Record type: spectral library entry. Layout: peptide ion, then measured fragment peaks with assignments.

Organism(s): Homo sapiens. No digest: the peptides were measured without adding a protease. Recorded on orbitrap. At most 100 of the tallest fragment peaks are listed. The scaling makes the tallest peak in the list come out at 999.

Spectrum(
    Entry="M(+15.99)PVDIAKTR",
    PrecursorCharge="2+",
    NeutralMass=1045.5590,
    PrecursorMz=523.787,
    peak_list=[(74.06, 23, "imm. T"), (84.08, 39, "imm. K-NH3"), (86.10, 140, "imm. L/I"), (102.06, 14), (110.07, 28), (116.07, 11), (120.05, 13, "a1"), (120.08, 15), (129.10, 73), (130.09, 45), (136.06, 25), (136.08, 16), (147.11, 64), (153.10, 20), (159.11, 28), (169.13, 25), (173.09, 12), (173.13, 13), (175.12, 82, "y1"), (181.10, 63, "b2-CH4SO"), (183.11, 14), (187.11, 27), (197.13, 15), (201.12, 44), (217.10, 35, "a2"), (225.10, 27), (228.07, 10), (229.12, 11), (239.15, 18), (245.10, 53, "b2"), (252.13, 17), (262.16, 20), (276.17, 41, "y2"), (280.17, 36, "b3-CH4SO"), (312.15, 21, "internal PVD"), (314.04, 11), (322.14, 17), (344.16, 72, "b3"), (347.23, 21), (395.19, 28, "b4-CH4SO"), (404.26, 35, "y3"), (459.19, 27, "b4"), (466.27, 12), (475.30, 139, "y4"), (506.26, 40), (515.28, 52), (547.33, 12), (572.27, 10, "b5"), (588.38, 141, "y5"), (684.34, 26), (686.39, 16, "y6-NH3"), (691.32, 11), (700.37, 54), (703.41, 404, "y6"), (715.42, 13), (748.34, 42), (769.39, 21), (787.39, 62), (802.48, 228, "y7"), (810.45, 19), (812.46, 16), (818.47, 19), (823.48, 48), (824.43, 82), (838.44, 11), (861.42, 19), (872.49, 35), (899.53, 325, "y8"), (900.52, 67), (901.48, 20), (909.52, 54), (937.51, 106), (964.55, 93), (979.56, 20), (982.57, 924), (1028.56, 313), (1046.58, 999)]
)
Confidence: 0.99

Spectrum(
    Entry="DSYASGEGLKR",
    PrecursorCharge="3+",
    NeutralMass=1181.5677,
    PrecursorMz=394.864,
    peak_list=[(84.05, 17, "imm. E-H2O"), (84.08, 22, "imm. K-NH3"), (86.10, 32, "imm. L/I"), (88.04, 74, "a1"), (91.05, 13), (102.06, 38, "imm. E"), (110.07, 59), (115.05, 32), (119.05, 14), (120.08, 23), (129.10, 47), (130.05, 131), (131.08, 56, "internal AS-CO"), (136.08, 723, "imm. Y"), (139.05, 10), (141.07, 11, "internal AS-H2O"), (145.06, 33, "internal SG"), (156.08, 30), (157.06, 48), (159.08, 70, "internal AS"), (166.06, 26), (175.07, 308, "a2"), (175.12, 129, "y1"), (185.06, 11, "b2-H2O"), (187.02, 27), (187.07, 25, "internal GE"), (187.11, 22), (198.09, 23), (203.07, 104, "b2"), (204.05, 189), (207.11, 178, "internal YA-CO"), (217.54, 12), (220.11, 12), (223.11, 99, "internal SY-CO"), (230.11, 32), (233.09, 14, "internal SY-H2O"), (233.12, 14), (235.11, 93, "internal YA"), (237.13, 56), (237.16, 36, "y4(2+)"), (251.10, 11, "internal SY"), (261.09, 20), (274.10, 14, "internal SGE"), (292.68, 30, "y5-H2O(2+)"), (295.15, 15), (301.68, 29, "y5(2+)"), (303.21, 43, "y2"), (320.12, 41), (322.14, 13, "internal SYA"), (348.12, 25, "b3-H2O"), (364.71, 57, "y7-H2O(2+)"), (377.18, 17), (378.70, 13), (391.71, 25), (416.30, 17, "y3"), (473.32, 207, "y4"), (482.25, 12, "y9-NH3(2+)"), (522.33, 13), (602.36, 77, "y5"), (638.34, 10), (659.39, 416, "y6"), (746.41, 999, "y7"), (799.44, 94, "y8-H2O"), (817.45, 738, "y8"), (980.52, 93, "y9")]
)
Confidence: 0.99

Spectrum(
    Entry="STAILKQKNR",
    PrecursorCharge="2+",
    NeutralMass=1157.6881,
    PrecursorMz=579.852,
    peak_list=[(84.08, 11, "imm. K-NH3"), (86.10, 35, "imm. L/I"), (116.07, 13), (129.10, 33), (143.08, 16), (157.13, 14), (161.09, 26, "a2"), (171.08, 39, "b2-H2O"), (175.12, 35, "y1"), (189.09, 28, "b2"), (242.11, 134, "b3-H2O"), (242.19, 17, "internal LK"), (260.12, 114, "b3"), (289.16, 21, "y2"), (345.21, 44, "a4"), (355.20, 13, "b4-H2O"), (373.21, 86, "b4"), (417.26, 34, "y3"), (519.23, 12), (528.29, 13, "y4-NH3"), (545.32, 135, "y4"), (570.85, 22, "p-H2O(2+)"), (656.39, 14, "y5-NH3"), (673.41, 271, "y5"), (742.45, 13, "b7"), (769.47, 18, "y6-NH3"), (786.50, 352, "y6"), (813.51, 15), (899.58, 161, "y7"), (970.62, 246, "y8"), (1011.46, 31), (1029.48, 14), (1071.67, 52, "y9"), (1139.55, 47), (1141.69, 78), (1158.70, 999, "p")]
)
Confidence: 0.99